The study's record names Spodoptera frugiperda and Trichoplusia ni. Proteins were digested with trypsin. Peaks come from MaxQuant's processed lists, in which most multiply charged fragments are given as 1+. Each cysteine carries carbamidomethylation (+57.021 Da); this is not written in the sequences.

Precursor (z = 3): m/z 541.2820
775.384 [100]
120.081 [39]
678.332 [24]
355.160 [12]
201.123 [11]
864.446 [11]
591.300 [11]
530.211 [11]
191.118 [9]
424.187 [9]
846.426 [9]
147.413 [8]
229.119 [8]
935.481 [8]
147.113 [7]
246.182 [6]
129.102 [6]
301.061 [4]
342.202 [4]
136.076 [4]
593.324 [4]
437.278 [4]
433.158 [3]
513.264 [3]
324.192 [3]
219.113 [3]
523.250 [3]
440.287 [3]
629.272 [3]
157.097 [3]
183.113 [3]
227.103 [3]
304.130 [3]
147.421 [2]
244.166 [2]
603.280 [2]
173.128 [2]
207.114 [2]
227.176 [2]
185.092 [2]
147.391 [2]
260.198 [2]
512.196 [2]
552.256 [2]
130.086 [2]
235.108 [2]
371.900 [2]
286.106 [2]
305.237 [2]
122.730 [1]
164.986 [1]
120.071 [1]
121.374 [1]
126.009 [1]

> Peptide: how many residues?
Residues: 15.

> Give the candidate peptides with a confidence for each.
EVLLSSFAPSSEEVK
Assignment confidence: 99%

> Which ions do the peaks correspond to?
[(120.081, "imm F"), (129.102, "y1-H2O"), (130.086, "y1-NH3"), (147.113, "y1"), (157.097, "int. PS-CO"), (185.092, "int. PS"), (191.118, "int. FA-CO"), (201.123, "a2"), (207.114, "int. SF-CO"), (219.113, "int. FA"), (227.176, "int. LL"), (229.119, "b2"), (235.108, "int. SF"), (246.182, "y2"), (324.192, "b3-H2O"), (342.202, "b3"), (433.158, "int. SSEE"), (437.278, "b4-H2O"), (530.211, "int. PSSEE"), (591.300, "y5"), (678.332, "y6"), (775.384, "y7"), (846.426, "y8")]

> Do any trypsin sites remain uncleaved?
Count: 0.

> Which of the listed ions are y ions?
y1, y2, y5, y6, y7 and y8.

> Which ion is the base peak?
The peak at m/z 775.384 is the ion y7, which here means the last 7 residues (PSSEEVK), charge 1+.